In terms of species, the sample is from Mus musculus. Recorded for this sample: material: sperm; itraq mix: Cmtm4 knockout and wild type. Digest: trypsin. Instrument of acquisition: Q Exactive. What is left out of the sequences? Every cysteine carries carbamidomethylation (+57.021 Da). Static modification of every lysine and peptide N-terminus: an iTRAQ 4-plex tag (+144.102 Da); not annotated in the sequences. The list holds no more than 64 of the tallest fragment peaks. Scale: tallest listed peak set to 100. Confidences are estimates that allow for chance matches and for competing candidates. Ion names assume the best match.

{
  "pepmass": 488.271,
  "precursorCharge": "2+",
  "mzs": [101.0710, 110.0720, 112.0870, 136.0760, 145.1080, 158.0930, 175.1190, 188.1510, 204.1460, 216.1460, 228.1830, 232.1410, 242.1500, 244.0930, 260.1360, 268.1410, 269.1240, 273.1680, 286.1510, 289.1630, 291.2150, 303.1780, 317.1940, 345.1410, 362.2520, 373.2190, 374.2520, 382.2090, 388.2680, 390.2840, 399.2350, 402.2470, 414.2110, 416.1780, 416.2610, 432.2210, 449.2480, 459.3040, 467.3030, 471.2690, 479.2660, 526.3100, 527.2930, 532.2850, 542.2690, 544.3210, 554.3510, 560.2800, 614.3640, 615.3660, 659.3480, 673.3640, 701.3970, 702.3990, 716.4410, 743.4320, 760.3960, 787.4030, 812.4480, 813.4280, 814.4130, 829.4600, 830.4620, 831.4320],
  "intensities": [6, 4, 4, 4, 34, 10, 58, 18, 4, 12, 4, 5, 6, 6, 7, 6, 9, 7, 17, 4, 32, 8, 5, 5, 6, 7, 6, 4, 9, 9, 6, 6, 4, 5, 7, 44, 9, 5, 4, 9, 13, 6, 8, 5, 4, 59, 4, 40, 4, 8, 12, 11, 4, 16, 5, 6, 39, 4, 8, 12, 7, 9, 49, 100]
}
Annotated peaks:
  101.0710 Q immonium
  112.0870 R-NH3 immonium
  145.1080 intact tag
  158.0930 y1-NH3
  175.1190 y1
  188.1510 a1
  216.1460 b1
  242.1500 int. QL
  244.0930 int. DQ
  286.1510 y2-NH3
  303.1780 y2
  317.1940 b2
  345.1410 int. TDQ
  399.2350 y3-NH3
  414.2110 b3-H2O
  416.2610 y3
  432.2210 b3
  479.2660 precursor-H2O²⁺
  526.3100 y4-H2O
  527.2930 y4-NH3
  532.2850 a4
  542.2690 b4-H2O
  544.3210 y4
  560.2800 b4
  659.3480 y5
  673.3640 b5
  760.3960 y6
Interpretation: ATDQLQR [high]
Calculated mass: 974.5267 Da
Matched intensity: 53%
Bond coverage: 6 of 6
From protein: Syntaxin-12 (Stx12, Q9ER00)
Location: 233-239
Species: Mus musculus
Measured neutral mass: 974.527 Da
Stretches of unproven order: none